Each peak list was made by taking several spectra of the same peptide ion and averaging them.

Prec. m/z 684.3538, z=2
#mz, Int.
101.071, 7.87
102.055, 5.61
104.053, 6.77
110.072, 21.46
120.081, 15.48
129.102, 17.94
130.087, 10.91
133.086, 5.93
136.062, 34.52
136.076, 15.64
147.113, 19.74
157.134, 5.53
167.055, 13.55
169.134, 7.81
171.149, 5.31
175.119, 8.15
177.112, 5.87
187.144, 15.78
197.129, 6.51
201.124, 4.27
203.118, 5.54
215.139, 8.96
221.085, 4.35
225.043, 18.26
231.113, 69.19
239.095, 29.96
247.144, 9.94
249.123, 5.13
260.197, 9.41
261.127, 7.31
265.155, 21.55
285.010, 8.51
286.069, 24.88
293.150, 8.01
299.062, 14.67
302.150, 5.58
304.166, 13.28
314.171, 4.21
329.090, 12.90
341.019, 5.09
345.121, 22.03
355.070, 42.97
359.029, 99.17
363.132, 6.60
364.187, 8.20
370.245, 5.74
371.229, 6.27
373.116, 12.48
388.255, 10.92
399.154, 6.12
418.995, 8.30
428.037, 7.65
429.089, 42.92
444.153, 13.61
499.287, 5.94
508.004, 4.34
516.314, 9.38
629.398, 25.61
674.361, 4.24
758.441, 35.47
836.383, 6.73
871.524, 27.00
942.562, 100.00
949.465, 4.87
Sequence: MT(+79.97)IALELQQLK (confidence 99%)
PTMs: phosphorylation on T2; Formula: C57H103N14O20PS; Calculated mass: 1366.6931 Da; Bond coverage: 8 of 10; Protein match: Uncharacterized ABC transporter ATP-binding protein YadG (yadG, P36879); Location: 1-11; Organism: Escherichia coli; Order not shown by the fragments: M1-I3
Assignments:
147.113  y1
260.197  y2
388.255  y3
516.314  y4
629.398  y5
758.441  y6
871.524  y7
942.562  y8
129.102  y1-H2O
130.087  y1-NH3
370.245  y3-H2O
371.229  y3-NH3
499.287  y4-NH3
314.171  internal-ALE
101.071  imm. Q
102.055  imm. E
104.053  imm. M

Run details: Source species: Escherichia coli. Note that fragmentation was by HCD.